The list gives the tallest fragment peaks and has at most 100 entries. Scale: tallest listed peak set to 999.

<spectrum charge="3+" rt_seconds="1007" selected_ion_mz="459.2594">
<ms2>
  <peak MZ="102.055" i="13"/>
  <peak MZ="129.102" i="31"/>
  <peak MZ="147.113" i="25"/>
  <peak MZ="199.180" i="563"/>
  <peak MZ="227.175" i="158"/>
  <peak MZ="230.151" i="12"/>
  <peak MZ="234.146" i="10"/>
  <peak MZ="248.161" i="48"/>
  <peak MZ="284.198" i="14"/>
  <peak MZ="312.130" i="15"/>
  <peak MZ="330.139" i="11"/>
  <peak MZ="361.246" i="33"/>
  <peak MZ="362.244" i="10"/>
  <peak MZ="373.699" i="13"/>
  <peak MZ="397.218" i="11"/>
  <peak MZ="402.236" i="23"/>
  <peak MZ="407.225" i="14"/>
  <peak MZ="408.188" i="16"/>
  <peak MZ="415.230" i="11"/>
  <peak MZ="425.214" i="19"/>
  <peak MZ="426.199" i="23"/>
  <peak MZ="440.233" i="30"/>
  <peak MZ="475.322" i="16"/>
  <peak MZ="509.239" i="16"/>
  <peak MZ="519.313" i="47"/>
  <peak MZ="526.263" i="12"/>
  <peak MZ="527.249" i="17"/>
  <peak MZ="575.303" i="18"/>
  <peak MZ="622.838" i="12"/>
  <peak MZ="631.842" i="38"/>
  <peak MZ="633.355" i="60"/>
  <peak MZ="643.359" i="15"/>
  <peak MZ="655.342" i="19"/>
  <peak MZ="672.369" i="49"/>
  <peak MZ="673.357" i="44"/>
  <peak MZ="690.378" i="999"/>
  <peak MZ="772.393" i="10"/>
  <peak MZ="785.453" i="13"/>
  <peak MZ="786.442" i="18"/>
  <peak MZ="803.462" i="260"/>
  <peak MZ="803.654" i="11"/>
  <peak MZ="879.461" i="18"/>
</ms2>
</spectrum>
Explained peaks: y1 147.113; y2 234.146; y3 362.244; y4 475.322; y9^2 575.303; y10^2 631.842; b2 227.175; b5 643.359; b6 772.393; y1-H2O 129.102; y10-H2O^2 622.838; a2 199.180; imm(E) 102.055
ID: LLRMEEELKSK
P(correct): 0.99
Theoretical neutral mass: 1374.7541 Da
Explained intensity: 33%
Protein: ATPase AAA-2 domain protein (Amuc_0059, B2ULB6)
Residues: 528-538
Neutral mass: 1374.756 Da
Stretches of unproven order: R3-E5
Likely interfering peptide: LLGNGTLTK, 2+, precursor 458.78. Ions: y2 248.161; b3 284.198; y3 361.246; y5 519.313; y6 633.355; y7 690.378; y8 803.462

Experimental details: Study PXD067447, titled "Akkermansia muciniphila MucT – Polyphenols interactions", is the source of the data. Organism: Akkermansia muciniphila ATCC BAA-835. The proteins were cleaved with trypsin. Run on Orbitrap Exploris 480, fragmented with HCD.